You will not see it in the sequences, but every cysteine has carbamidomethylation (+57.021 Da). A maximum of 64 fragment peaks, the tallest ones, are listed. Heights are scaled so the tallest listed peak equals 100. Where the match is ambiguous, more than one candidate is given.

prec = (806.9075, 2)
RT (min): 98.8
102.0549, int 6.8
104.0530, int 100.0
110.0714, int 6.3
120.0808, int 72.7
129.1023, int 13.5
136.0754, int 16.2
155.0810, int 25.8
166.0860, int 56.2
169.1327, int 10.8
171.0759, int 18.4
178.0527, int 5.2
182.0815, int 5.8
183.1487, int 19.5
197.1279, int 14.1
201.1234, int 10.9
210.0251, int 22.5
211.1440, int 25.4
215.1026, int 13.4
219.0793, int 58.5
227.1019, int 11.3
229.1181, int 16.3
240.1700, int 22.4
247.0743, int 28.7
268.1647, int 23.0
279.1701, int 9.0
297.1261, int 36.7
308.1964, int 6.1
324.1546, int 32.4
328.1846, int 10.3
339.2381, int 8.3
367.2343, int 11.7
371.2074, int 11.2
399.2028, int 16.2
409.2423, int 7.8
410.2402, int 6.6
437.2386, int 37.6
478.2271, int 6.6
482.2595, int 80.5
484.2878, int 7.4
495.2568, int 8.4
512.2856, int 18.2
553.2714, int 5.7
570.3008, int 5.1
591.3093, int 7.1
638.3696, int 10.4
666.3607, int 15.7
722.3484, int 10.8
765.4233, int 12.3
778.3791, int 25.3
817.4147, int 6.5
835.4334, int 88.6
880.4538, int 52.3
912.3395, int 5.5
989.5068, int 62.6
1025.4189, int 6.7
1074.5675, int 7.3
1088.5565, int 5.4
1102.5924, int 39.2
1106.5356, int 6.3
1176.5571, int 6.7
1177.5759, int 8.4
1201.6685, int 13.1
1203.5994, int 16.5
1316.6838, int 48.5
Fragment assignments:
M immonium: 104.0530
b8: 835.4334
PGIVD internal: 482.2595
F immonium: 120.0808
b10: 989.5068
DM-28 internal: 219.0793
y1: 166.0860
b13: 1316.6838
b11: 1102.5924
b4: 437.2386
y2: 297.1261
PPE internal: 324.1546
DM internal: 247.0743
PG internal: 155.0810
b2: 211.1440
y7: 778.3791
PGI internal: 268.1647
a2: 183.1487
PFPGI internal: 512.2856
PGPF internal: 399.2028
VD internal: 215.1026
b12: 1201.6685
PGIV internal: 367.2343
PE internal: 227.1019
IVD internal: 328.1846
a4: 409.2423
b6: 591.3093
E immonium: 102.0549
PPEPG internal: 478.2271
b3: 308.1964
Proposed sequence: LPPEPGPFPGIVDMF (0.99)
Modified residues: none
Mass error: -0.2 ppm
Intensity explained: 71%
Bonds covered: 10 of 14
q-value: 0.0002
Precursor neutral mass: 1611.800 Da
Order not fixed by the main ion series: L1-P2, P5-G6, P7-F8, P9-G10

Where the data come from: This sample is of Homo sapiens origin. The digestion used chymotrypsin. Spectra from Q Exactive Plus, fragmentation method HCD.